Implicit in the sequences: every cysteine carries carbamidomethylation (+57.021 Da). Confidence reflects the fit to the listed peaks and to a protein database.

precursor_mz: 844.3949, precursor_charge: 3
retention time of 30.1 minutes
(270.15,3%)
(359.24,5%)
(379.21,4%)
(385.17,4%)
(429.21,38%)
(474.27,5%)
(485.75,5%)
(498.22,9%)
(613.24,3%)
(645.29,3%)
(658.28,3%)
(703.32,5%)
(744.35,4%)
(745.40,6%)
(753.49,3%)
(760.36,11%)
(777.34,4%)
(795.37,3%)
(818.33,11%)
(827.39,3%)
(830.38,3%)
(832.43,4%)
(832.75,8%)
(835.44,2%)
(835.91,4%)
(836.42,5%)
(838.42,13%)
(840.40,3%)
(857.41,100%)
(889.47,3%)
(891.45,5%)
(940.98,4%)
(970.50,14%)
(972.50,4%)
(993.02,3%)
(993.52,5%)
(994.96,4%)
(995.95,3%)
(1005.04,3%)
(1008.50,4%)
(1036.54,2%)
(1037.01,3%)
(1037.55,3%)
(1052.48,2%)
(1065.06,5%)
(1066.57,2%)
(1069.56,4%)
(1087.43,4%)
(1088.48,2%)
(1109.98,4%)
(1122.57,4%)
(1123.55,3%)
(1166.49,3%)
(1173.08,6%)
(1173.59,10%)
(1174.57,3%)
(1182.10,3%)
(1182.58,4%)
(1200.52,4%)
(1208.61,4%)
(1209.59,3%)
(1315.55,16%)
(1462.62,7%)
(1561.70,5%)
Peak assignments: y3 +AIR (359.24) | y4 +D (474.27) | y7 +GND (760.36) | y8 +P (857.41) | y8 2+ (429.21) | y9 +I (970.50) | y9 2+ (485.75) | y10 +V (1069.56) | y18 2+ (994.96) | b7 (818.33) | b10 +PDG (1087.43) | b11 +I (1200.52) | b12 +D (1315.55) | b13 +F (1462.62) | b14 +V (1561.70) | y8-NH3 (840.40) | PDGID internal (498.22) | PDGIDF internal (645.29)
Best match: LVDTNCDPDGIDFVIPGNDDAIR
Confidence: 99%
Next best: none
Molecular formula: C107H167N29O40S | Mass error: -0.7 ppm | Matched intensity: 57% | Bonds covered: 11 of 22 | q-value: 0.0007 | From protein: Small ribosomal subunit protein uS2 (rpsB, Q1D1H9) | Protein's organism: Myxococcus xanthus

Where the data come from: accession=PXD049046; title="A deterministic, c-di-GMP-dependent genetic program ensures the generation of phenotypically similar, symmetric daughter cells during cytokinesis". Derived from Myxococcus xanthus. The sample: material: cells; treatment: biotin 100 µM and cephalexin 35 µg/ml; time: 4 h; medium: 1% CTT liquid medium; extract: streptavidin enrichment of biotinylated proteins, on-bead tryptic digest. The proteins were cleaved with trypsin. The peptide ions were fragmented by HCD; the mass spectrometer was Orbitrap Exploris 480.